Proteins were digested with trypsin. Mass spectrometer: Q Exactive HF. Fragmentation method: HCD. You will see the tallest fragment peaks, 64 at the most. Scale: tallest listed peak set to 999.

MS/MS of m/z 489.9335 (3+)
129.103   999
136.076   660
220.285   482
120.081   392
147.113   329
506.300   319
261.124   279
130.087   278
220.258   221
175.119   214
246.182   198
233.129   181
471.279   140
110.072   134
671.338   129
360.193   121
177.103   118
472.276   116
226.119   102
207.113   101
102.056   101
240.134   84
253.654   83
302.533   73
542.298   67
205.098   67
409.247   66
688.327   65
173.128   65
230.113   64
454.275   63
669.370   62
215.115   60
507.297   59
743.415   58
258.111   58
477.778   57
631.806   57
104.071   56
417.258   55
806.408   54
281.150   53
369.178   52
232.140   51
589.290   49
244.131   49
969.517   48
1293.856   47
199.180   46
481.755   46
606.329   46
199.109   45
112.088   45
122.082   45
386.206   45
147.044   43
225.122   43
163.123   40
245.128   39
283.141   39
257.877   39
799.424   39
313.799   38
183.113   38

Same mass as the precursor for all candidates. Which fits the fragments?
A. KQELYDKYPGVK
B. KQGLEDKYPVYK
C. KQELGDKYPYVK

C, i.e. KQELGDKYPYVK. The b and y ion matches total 5 for A, 9 for B and 12 for C.

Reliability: 99%
Peak labels: imm E 102.056 | b2-18(2+) 120.081 | y1-18 129.103 | y1-17 130.087 | imm Y 136.076 | y1 147.113 | b2-17 240.134 | y2 246.182 | y4(2+) 253.654 | internal PYV 360.193 | b3-17 369.178 | b3 386.206 | y3 409.247 | b8(2+) 481.755 | y4 506.300 | y10(2+) 606.329 | y5 669.370 | b6 671.338 | b7 799.424 | y8 969.517